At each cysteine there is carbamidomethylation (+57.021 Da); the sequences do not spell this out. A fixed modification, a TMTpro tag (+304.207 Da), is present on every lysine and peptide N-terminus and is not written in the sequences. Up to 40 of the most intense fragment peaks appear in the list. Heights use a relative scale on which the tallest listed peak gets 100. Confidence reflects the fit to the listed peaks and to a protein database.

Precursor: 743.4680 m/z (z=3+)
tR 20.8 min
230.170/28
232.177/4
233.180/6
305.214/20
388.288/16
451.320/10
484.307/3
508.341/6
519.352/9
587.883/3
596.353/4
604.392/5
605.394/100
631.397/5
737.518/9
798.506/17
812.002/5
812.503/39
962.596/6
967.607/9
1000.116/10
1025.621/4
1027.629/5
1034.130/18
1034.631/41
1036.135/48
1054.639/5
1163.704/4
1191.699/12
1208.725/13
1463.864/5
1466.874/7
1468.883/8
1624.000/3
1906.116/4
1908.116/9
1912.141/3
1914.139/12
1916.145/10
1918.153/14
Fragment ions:
605.394  y3
812.503  b6++
305.214  tag ion
1191.699  b5
451.320  y1
519.352  y4++
737.518  b1
967.607  b3
508.341  y2
631.397  y6++
1054.639  b4
1163.704  a5
596.353  b5++
1624.000  b6
587.883  y5++
484.307  b3++
Ranking: {"KTESHKPGK": "99%"}
Chemical formula: C75[13C]28H174N18[15N]8O26
Theoretical neutral mass: 2227.3795 Da
Protein match: Histone H2A type 2-B (H2AC21, Q8IUE6)
Location: 120-128
Precursor neutral mass: 2227.382 Da
Stretches of unproven order: T2-E3

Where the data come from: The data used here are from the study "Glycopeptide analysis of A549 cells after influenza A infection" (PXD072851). Sample conditions: organism: Homo sapiens; influenza A virus; strain: A549; material: cells; fraction: F14. The peptides come from proteins digested with trypsin. For these spectra the fragmentation method was HCD.